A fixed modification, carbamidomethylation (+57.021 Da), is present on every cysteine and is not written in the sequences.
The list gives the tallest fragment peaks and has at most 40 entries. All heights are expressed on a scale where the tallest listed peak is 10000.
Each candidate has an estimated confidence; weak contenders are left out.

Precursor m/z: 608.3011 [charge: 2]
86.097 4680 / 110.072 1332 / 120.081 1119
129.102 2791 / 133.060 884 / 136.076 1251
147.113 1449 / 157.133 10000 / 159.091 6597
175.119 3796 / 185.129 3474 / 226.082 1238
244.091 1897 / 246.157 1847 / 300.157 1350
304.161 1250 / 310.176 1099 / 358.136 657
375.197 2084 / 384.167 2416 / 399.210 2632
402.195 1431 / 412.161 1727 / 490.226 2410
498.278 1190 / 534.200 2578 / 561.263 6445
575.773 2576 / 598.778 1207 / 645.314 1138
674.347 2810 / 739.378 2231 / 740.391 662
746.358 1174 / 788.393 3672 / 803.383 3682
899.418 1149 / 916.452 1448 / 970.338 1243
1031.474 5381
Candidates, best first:
1) AIDQNLADEAR - 99%
Modifications: none; Molecular formula: C49H82N16O20; Precursor error: -1.2 ppm; Backbone bonds with an ion: 9 of 10; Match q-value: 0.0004; Order not fixed by the main ion series: A1-I2
Peak identities: 175.119 y1, 246.157 y2, 375.197 y3, 490.226 y4, 561.263 y5, 674.347 y6, 788.393 y7, 916.452 y8, 1031.474 y9, 185.129 b2, 300.157 b3, 899.418 y8-NH3, 157.133 a2, 244.091 int DQ, 358.136 int DQN, 86.097 imm. L/I

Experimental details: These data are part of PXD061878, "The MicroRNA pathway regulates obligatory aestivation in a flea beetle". Organism of origin: Psylliodes chrysocephalus. The sample: material: whole body, adult females (pool of 4). Digestion protease: trypsin. Instrument used: Q Exactive. Fragmentation used: HCD.